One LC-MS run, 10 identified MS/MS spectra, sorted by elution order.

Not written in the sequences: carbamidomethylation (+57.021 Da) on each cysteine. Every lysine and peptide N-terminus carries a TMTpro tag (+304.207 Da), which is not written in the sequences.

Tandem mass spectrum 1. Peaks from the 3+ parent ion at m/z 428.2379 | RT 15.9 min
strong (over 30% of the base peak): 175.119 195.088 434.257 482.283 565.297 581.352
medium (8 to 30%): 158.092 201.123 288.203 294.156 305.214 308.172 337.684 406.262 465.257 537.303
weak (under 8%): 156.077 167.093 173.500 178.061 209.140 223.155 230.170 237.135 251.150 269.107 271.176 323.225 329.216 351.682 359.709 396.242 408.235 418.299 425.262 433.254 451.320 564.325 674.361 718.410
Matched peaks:
* 158.09 = y1-NH3
* 167.09 = GH-CO internal
* 175.12 = y1
* 195.09 = GH internal
* 209.14 = HV-CO internal
* 223.16 = HL-CO internal
* 237.14 = HV internal
* 251.15 = HL internal
* 269.11 = MH internal
* 271.18 = y2-NH3
* 288.20 = y2
* 294.16 = HVG internal
* 305.21 = tag ion
* 308.17 = GHL internal
* 351.68 = b3²⁺
* 359.71 = y6²⁺
* 406.26 = a1
* 408.24 = y3-NH3
* 425.26 = y3
* 434.26 = b1
* 465.26 = y4-NH3
* 482.28 = y4
* 537.30 = a2
* 564.33 = y5-NH3
* 565.30 = b2
* 581.35 = y5
* 674.36 = a3
* 718.41 = y6
Suggested sequence: EMHVGHLR (firm)
Precursor error: -1.4 ppm
Matched intensity: 85%
Order not shown by the fragments: none

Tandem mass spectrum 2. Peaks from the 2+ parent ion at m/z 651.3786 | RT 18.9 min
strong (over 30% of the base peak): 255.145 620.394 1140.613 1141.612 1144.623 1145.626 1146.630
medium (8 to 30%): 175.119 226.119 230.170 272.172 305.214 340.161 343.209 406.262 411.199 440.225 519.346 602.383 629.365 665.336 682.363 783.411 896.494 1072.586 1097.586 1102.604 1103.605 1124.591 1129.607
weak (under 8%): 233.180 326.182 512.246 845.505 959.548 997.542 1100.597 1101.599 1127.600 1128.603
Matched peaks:
* 175.12 = y1
* 255.15 = y2-NH3
* 272.17 = y2
* 305.21 = tag ion
* 326.18 = y3-NH3
* 340.16 = PQN internal
* 343.21 = y3
* 406.26 = b1
* 411.20 = PQNA internal
* 440.23 = y4-NH3
* 519.35 = b2
* 602.38 = b3-H2O
* 620.39 = b3
* 665.34 = y6-NH3
* 682.36 = y6
* 783.41 = y7
* 845.51 = b5
* 896.49 = y8
* 959.55 = b6
Suggested sequence: TITPQNAPR (firm)
Precursor error: +0.2 ppm
Matched intensity: 44%
Order not shown by the fragments: P4-Q5

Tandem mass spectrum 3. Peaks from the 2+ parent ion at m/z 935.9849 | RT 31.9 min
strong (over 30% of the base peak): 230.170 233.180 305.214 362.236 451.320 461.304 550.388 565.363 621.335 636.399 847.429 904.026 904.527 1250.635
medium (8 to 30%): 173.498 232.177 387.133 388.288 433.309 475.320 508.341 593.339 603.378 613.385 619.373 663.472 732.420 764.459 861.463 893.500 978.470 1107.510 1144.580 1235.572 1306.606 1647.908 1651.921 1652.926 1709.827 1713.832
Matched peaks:
* 305.21 = tag ion
* 362.24 = b1
* 387.13 = CPE internal
* 433.31 = a2
* 451.32 = y1
* 461.30 = b2
* 508.34 = y2
* 565.36 = y3
* 593.34 = a3
* 619.37 = y4-NH3
* 621.34 = b3
* 636.40 = y4
* 764.46 = y5
* 847.43 = b5
* 893.50 = y6
* 978.47 = b6
* 1107.51 = b7
* 1235.57 = b8
* 1250.64 = y9
* 1306.61 = b9
Suggested sequence: GVCPEMEQAGGK (firm)
Precursor error: -1.1 ppm
Matched intensity: 57%
Order not shown by the fragments: P4-E5

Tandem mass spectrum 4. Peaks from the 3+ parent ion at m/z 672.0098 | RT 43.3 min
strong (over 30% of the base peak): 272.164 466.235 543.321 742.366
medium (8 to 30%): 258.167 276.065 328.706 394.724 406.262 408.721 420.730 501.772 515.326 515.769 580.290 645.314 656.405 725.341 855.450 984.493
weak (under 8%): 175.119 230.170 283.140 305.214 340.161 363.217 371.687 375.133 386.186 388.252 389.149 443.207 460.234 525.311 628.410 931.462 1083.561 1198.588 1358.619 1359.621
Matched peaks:
* 175.12 = y1
* 272.16 = b2²⁺
* 276.07 = CD internal
* 283.14 = PGQ internal
* 305.21 = tag ion
* 328.71 = b3²⁺
* 340.16 = PGQG internal
* 371.69 = y7²⁺
* 375.13 = CDV internal
* 386.19 = y3-NH3
* 389.15 = LCD internal
* 406.26 = b1
* 408.72 = b4²⁺
* 443.21 = y4-NH3
* 460.23 = y4
* 466.24 = b5²⁺
* 515.33 = a2
* 515.77 = b6²⁺
* 525.31 = b2-H2O
* 543.32 = b2
* 580.29 = b7²⁺
* 628.41 = a3
* 645.31 = y6
* 656.41 = b3
* 725.34 = y7-NH3
* 742.37 = y7
* 855.45 = y8
* 931.46 = b5
* 984.49 = y9
* 1083.56 = y10
* 1198.59 = y11
* 1358.62 = y12
* 1359.62 = y12+i
Suggested sequence: THLCDVEIPGQGPMR (firm)
Precursor error: -1.0 ppm
Matched intensity: 87%
Order not shown by the fragments: G10-Q11, G12-M14

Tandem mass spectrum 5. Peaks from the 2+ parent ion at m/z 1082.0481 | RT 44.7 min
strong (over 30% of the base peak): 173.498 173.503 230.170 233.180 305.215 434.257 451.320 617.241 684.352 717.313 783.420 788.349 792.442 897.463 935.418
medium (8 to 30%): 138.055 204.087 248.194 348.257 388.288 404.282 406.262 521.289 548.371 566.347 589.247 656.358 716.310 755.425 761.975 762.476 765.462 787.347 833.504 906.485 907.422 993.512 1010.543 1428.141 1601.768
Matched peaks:
* 305.22 = tag ion
* 406.26 = a1
* 434.26 = b1
* 451.32 = y1
* 521.29 = b2
* 566.35 = y2
* 656.36 = a3
* 684.35 = b3
* 755.43 = a4
* 783.42 = b4
* 792.44 = y4
* 897.46 = b5
* 906.49 = y5
* 993.51 = y6
* 1010.54 = b6
Suggested sequence: ESYVNLCSNPEDK (firm)
Precursor error: +0.3 ppm
Matched intensity: 40%
Order not shown by the fragments: P10-E11

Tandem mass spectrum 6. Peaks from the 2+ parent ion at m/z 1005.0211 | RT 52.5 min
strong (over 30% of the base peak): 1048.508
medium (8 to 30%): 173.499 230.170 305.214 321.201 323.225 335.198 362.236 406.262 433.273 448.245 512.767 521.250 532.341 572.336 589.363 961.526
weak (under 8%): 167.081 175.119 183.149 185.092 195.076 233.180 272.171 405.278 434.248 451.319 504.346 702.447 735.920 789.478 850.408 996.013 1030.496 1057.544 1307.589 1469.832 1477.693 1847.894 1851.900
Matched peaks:
* 175.12 = y1
* 305.21 = tag ion
* 362.24 = b1
* 405.28 = a2
* 433.27 = b2
* 504.35 = a3
* 521.25 = y4
* 532.34 = b3
* 589.36 = b4
* 702.45 = b5
* 789.48 = b6
* 850.41 = y7
* 961.53 = b8
* 996.01 = p-H2O²⁺
* 1030.50 = y9-H2O
* 1048.51 = y9
* 1307.59 = y12
* 1477.69 = y14
Suggested sequence: GAVGLSGDPTSLESQMR (firm)
Precursor error: +2.8 ppm
Matched intensity: 58%
Order not shown by the fragments: G7-D8, P9-T10, S11-E13, S14-M16

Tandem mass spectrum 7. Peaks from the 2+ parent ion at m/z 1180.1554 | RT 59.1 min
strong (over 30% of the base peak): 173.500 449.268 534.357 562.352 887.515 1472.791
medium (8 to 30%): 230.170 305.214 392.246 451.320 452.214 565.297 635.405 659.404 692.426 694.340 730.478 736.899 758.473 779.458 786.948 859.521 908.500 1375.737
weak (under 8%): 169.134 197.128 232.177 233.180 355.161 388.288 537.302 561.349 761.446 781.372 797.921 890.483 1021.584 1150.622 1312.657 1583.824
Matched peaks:
* 169.13 = PV-CO internal
* 197.13 = PV internal
* 305.21 = tag ion
* 355.16 = PQE internal
* 392.25 = b1
* 449.27 = b2
* 451.32 = y1
* 452.21 = EPPQ internal
* 534.36 = a3
* 562.35 = b3
* 565.30 = PPQEI internal
* 635.41 = y3
* 659.40 = b4
* 692.43 = y4
* 694.34 = PPQEIE internal
* 730.48 = a5
* 736.90 = y11²⁺
* 758.47 = b5
* 761.45 = y5-H2O
* 779.46 = y5
* 859.52 = a6
* 887.52 = b6
* 890.48 = y6-H2O
* 908.50 = y6
* 1021.58 = y7
* 1150.62 = y8
* 1375.74 = y10
* 1472.79 = y11
* 1583.82 = y12-H2O
Suggested sequence: SGLPVEPPQEIESGPSK (firm)
Precursor error: +1.5 ppm
Matched intensity: 87%
Order not shown by the fragments: P8-Q9, P15-S16

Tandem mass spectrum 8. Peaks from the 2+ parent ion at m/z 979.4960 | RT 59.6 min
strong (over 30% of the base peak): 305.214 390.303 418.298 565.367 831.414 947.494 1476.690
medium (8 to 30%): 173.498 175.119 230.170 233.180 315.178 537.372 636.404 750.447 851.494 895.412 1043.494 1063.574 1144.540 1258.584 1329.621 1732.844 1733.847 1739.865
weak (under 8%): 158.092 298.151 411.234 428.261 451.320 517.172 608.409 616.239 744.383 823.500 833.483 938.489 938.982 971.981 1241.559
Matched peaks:
* 158.09 = y1-NH3
* 175.12 = y1
* 305.21 = tag ion
* 315.18 = y3-CH4SO
* 390.30 = a1
* 418.30 = b1
* 428.26 = y4-CH4SO
* 517.17 = PDSGC internal
* 537.37 = a2
* 565.37 = b2
* 608.41 = a3
* 616.24 = PDSGCV internal
* 636.40 = b3
* 744.38 = y7-CH4SO
* 750.45 = b4
* 823.50 = a5
* 831.41 = y8-CH4SO
* 833.48 = b5-H2O
* 851.49 = b5
* 895.41 = y8
* 947.49 = p-CH4SO²⁺
* 1043.49 = y10-CH4SO
* 1063.57 = b7
* 1144.54 = y11-CH4SO
* 1258.58 = y12-CH4SO
* 1329.62 = y13-CH4SO
* 1476.69 = y14-CH4SO
Suggested sequence: IFANTPDSGCVLGM[Oxidation]R (firm)
Precursor error: +2.7 ppm
Matched intensity: 84%
Order not shown by the fragments: P6-D7, S8-M14

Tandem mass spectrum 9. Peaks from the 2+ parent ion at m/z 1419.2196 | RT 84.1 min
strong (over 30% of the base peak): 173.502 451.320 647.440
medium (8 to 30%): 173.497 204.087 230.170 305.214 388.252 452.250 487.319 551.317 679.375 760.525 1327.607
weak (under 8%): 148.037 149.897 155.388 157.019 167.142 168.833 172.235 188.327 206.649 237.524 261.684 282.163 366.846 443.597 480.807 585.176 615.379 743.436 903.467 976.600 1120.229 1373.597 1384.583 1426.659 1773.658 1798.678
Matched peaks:
* 305.21 = tag ion
* 451.32 = y1
* 452.25 = b1
* 487.32 = b2-CH4SO
* 551.32 = b2
* 585.18 = CCTY internal
* 615.38 = b3-CH4SO
* 647.44 = y3
* 679.38 = b3
* 743.44 = b4-CH4SO
* 760.53 = y4
* 903.47 = b5-CH4SO
* 976.60 = y6
* 1327.61 = b8-CH4SO
* 1373.60 = b8-H2O
Suggested sequence: M[Oxidation]VQQCCTYVEEITDLPVK (good)
Precursor error: -2.1 ppm
Matched intensity: 61%
Order not shown by the fragments: Q4-I12, T13-D14, P16-V17

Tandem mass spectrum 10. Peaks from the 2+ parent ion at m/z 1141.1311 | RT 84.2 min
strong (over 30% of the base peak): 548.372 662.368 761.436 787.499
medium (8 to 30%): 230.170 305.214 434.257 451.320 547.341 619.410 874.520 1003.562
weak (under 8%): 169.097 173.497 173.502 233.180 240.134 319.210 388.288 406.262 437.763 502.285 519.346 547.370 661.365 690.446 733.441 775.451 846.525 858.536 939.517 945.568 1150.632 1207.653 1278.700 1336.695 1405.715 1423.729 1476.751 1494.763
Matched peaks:
* 169.10 = AP internal
* 240.13 = APA internal
* 305.21 = tag ion
* 406.26 = a1
* 434.26 = b1
* 451.32 = y1
* 519.35 = a2
* 547.34 = b2
* 548.37 = y2
* 619.41 = y3
* 662.37 = b3
* 690.45 = y4
* 733.44 = a4
* 761.44 = b4
* 787.50 = y5
* 846.53 = a5
* 858.54 = y6
* 874.52 = b5
* 945.57 = y7
* 1003.56 = b6
* 1150.63 = b7
* 1207.65 = b8
* 1278.70 = y10
* 1336.70 = b9
* 1405.72 = b10-H2O
* 1423.73 = b10
* 1476.75 = b11-H2O
* 1494.76 = b11
Suggested sequence: EIDVLEFGESAPAAPK (firm)
Precursor error: -1.0 ppm
Matched intensity: 90%
Order not shown by the fragments: none

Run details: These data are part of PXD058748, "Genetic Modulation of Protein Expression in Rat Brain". Sample source (organism): Rattus norvegicus. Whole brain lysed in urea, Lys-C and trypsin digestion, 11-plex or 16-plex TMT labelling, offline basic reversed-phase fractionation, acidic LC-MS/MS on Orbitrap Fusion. Proteins were proteolysed with trypsin. Fragmentation by HCD; spectra measured on Orbitrap Fusion.